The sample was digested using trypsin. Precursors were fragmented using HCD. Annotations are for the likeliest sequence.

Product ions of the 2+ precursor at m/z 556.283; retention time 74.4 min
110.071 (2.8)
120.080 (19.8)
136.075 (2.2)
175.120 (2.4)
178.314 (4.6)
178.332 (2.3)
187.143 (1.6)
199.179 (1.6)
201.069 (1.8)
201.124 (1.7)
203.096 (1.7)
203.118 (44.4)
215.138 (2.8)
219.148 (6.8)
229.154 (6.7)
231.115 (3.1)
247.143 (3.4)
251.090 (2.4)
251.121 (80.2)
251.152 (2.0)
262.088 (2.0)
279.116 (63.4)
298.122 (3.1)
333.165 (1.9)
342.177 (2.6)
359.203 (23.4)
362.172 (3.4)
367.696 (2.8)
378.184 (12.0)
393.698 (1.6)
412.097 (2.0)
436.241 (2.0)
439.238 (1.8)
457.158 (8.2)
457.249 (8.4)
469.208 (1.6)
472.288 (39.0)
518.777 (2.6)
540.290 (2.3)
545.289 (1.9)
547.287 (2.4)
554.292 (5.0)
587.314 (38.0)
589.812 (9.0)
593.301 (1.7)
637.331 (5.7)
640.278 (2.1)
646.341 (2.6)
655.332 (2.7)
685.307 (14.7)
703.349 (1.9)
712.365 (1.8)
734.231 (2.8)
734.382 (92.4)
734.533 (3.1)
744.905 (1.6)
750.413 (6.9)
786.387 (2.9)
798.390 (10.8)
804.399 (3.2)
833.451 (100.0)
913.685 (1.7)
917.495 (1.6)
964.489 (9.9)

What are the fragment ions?
y1 +R at 175.120 | y3 +PS at 359.203 | y4 +I at 472.288 | y5 +D at 587.314 | y6 +F at 734.382 | y6(2+) at 367.696 | y7 +V at 833.451 | y8 +M at 964.489 | b2 +FM at 279.116 | b3 +V at 378.184 | b5 +FD at 640.278 | y3-17 at 342.177 | a2 at 251.121 | internal VF-28 at 219.148 | internal MV at 231.115 | internal VF at 247.143 | internal VFD at 362.172 | immonium F at 120.080

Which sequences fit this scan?
FMVFDIPSR - 0.99
Apparently also in the isolation window: GRDLGFGTILNFQTK (3+), giving y5 at 637.331 | b7 at 703.349 | y6 at 750.413 | b8 at 804.399